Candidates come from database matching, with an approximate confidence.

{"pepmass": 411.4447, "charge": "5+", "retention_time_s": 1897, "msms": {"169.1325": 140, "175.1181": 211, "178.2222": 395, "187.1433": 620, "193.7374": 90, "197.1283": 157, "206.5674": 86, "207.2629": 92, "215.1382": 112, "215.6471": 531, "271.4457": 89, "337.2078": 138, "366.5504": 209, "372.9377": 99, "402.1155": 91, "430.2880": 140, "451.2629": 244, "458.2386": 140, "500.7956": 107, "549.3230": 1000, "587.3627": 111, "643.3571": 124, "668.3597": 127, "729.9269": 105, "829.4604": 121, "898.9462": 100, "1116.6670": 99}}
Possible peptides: {"TLGKPVNFVPVIDKDVRR": 0.90}
Molecular formula: C93H157N27O25
Theoretical neutral mass: 2052.1844 Da
Precursor mass error: +1.3 ppm
Share of listed intensity explained: 68%
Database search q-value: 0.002
Source protein: Fatty acid synthase (MSMEI_4637, I7GCU8)
Residues whose order the peaks leave open: T1-L2, G3-V9, I12-D13, K14-D15, V16-R17
Explained peaks: y1 175.1181 | y3 430.2880 | y3(2+) 215.6471 | y5(2+) 337.2078 | y7(2+) 451.2629 | y8(2+) 500.7956 | y9(2+) 549.3230 | y9(3+) 366.5504 | b2 215.1382 | b2-H2O 197.1283 | a2 187.1433 | internal PVNF 458.2386 | internal PVIDKD 668.3597

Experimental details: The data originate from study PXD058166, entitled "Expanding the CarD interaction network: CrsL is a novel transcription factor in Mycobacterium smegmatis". Source organism: Mycolicibacterium smegmatis. Recorded for this sample: material: cells; genotype: ApeB-FLAG; treatment: anhydrotetracycline induction; dose: 10 ng/mL anhydrotetracycline; time: exponential phase (6 h); medium: Middlebrook 7H9 with 0.2% glycerol and 0.05% Tween 80; extract: anti-FLAG immunoprecipitation eluate. Protein cleavage by trypsin. For these measurements the instrument was Orbitrap Fusion Lumos and fragmentation was done by HCD.